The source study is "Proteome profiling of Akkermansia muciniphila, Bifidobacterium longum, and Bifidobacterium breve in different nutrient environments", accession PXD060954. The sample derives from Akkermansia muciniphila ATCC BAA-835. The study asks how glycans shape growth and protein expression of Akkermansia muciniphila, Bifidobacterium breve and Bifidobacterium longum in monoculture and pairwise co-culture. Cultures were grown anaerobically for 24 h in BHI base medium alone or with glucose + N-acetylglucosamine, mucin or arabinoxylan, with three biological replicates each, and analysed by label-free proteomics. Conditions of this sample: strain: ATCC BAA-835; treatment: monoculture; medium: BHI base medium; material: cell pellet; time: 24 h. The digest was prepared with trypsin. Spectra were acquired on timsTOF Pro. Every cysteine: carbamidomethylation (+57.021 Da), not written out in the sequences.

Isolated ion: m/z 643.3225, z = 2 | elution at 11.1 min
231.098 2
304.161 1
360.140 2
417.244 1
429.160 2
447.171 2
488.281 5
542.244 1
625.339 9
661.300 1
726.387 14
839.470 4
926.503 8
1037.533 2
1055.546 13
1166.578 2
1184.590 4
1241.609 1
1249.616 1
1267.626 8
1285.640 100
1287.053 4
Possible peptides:
- TEESLTHAIER: near certain, 99%
Precursor error: -0.4 ppm
Explained intensity: 93%
Cleavages seen: 9 of 10
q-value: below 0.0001
Order taken from the database: E10-R11
What each peak is: 231.10: b2, 304.16: y2, 360.14: b3, 417.24: y3, 429.16: b4-H2O, 447.17: b4, 488.28: y4, 542.24: b5-H2O, 625.34: y5, 661.30: b6, 726.39: y6, 839.47: y7, 926.50: y8, 1037.53: y9-H2O, 1055.55: y9, 1166.58: y10-H2O, 1184.59: y10, 1285.64: p